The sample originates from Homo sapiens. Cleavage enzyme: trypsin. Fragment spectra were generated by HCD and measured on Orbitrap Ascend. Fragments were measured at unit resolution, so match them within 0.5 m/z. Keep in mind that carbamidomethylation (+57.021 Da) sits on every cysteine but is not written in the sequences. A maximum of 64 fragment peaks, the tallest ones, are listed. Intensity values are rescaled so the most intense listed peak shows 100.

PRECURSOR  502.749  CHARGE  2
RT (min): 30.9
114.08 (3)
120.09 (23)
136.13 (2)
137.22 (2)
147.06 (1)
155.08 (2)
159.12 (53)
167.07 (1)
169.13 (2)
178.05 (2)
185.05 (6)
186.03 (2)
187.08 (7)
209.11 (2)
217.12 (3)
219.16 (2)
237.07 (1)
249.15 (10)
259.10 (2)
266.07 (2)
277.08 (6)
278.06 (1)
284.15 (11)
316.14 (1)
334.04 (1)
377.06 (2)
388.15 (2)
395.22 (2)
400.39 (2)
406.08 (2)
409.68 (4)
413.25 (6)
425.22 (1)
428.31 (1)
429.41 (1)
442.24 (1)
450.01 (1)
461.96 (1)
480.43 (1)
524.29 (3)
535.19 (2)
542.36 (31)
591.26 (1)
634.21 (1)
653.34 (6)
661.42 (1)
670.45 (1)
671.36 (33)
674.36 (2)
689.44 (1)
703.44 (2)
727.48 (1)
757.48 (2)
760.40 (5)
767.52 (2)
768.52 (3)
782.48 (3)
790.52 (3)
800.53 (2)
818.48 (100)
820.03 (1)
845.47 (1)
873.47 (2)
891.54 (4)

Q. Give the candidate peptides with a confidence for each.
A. SVFEEEVR(+10), firm, 99%

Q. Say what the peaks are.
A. 818.48 y6, 159.12 a2, 671.36 y5, 542.36 y4, 120.09 imm. F, 284.15 y2, 187.08 b2, 185.05 y1, 413.25 y3, 653.34 y5-H2O, 409.68 y6^2+, 524.29 y4-H2O, 800.53 y6-H2O, 395.22 y3-H2O

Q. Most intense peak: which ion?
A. The peak at m/z 818.48 is assigned to y6, which represents the last 6 residues (FEEEVR), charge 1+.

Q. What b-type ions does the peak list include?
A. b2.